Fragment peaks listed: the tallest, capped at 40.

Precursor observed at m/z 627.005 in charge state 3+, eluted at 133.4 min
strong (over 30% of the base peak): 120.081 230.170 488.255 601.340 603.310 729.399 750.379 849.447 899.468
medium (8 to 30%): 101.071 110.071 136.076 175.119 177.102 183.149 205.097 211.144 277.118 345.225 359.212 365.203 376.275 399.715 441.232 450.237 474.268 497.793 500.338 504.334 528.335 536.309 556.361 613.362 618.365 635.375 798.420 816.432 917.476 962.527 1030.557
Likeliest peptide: [TMT6plex]-EELQSTLVFEEIGR - secure, 99%
Mods: a TMT 6/10/11-plex tag on the N-terminus | Molecular formula: C80[13C]4H136N19[15N]O28 | Calculated monoisotopic mass: 1877.9937 Da | Matched intensity: 67% | Bonds covered: 12 of 13 | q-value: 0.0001 | From protein: Hydroxysteroid 17-beta dehydrogenase 4 (HSD17B4, A0ABI7YI61) | Order not shown by the fragments: I12-G13
Assigned peaks:
imm. Q	101.071
imm. F	120.081
y1+	175.119
intact tag	230.170
int FE	277.118
y3+	345.225
b1+	359.212
y4+	474.268
b2+	488.255
b3+	601.340
y5+	603.310
b4+	729.399
y6+	750.379
b5-H2O+	798.420
b5+	816.432
y7+	849.447
b6-H2O+	899.468
b6+	917.476
y8+	962.527
b7+	1030.557

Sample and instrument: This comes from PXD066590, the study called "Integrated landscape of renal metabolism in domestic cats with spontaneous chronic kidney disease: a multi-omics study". The sample was obtained from Felis catus. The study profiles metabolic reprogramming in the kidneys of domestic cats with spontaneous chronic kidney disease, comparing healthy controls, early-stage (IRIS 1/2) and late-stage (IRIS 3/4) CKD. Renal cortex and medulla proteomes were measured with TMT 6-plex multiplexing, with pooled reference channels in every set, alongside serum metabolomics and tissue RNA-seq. Recorded for this sample: material: kidney medulla. Protease: trypsin. Spectra were acquired on Orbitrap Fusion Lumos.